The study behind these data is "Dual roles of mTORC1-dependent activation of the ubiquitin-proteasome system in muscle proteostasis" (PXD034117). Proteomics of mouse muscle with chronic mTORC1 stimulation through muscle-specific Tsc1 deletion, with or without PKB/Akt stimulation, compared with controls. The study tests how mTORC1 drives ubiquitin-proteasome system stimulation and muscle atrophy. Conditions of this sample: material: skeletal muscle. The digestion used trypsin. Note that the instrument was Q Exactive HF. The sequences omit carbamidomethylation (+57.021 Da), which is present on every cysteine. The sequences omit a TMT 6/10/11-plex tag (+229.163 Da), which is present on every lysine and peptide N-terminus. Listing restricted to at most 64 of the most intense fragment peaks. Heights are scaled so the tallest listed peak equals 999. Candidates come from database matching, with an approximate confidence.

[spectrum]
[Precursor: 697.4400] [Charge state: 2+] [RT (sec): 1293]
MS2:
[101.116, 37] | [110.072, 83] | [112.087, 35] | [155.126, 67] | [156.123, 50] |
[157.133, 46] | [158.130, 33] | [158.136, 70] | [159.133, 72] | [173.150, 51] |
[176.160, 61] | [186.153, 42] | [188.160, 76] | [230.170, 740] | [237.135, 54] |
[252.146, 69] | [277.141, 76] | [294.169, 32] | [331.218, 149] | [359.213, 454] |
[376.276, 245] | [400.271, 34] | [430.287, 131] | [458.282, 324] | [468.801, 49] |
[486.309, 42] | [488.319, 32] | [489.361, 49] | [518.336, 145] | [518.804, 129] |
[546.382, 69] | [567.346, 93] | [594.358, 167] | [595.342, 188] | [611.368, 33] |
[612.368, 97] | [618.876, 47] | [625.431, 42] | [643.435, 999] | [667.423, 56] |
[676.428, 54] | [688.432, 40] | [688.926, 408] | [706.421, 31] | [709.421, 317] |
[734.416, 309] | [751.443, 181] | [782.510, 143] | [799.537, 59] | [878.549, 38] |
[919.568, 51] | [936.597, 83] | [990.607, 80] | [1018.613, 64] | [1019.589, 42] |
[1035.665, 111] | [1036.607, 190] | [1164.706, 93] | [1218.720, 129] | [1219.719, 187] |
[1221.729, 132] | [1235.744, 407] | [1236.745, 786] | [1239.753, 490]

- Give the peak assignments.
  376.28 y1 +K, 489.36 y2 +L, 546.38 y3 +G, 643.44 y4 +P, 799.54 y5 +R, 400.27 y5++, 936.60 y6 +H, 468.80 y6++, 1035.67 y7 +V, 518.34 y7++, 359.21 b1 +E, 458.28 b2 +V, 595.34 b3 +H, 751.44 b4 +R, 782.51 y5-NH3, 919.57 y6-NH3, 734.42 b4-NH3, 331.22 a1, 430.29 a2, 567.35 a3, 688.43 parent-H2O++, 688.93 parent-NH3++, 237.14 internal-VH, 294.17 internal-HR, 110.07 Imm-H, 112.09 Imm-R-NH3, 230.17 intact tag

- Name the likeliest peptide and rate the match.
  EVHRPGLK
Confidence in the match: 99%
Other possibilities: none

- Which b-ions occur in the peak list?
  b1, b2, b3 and b4.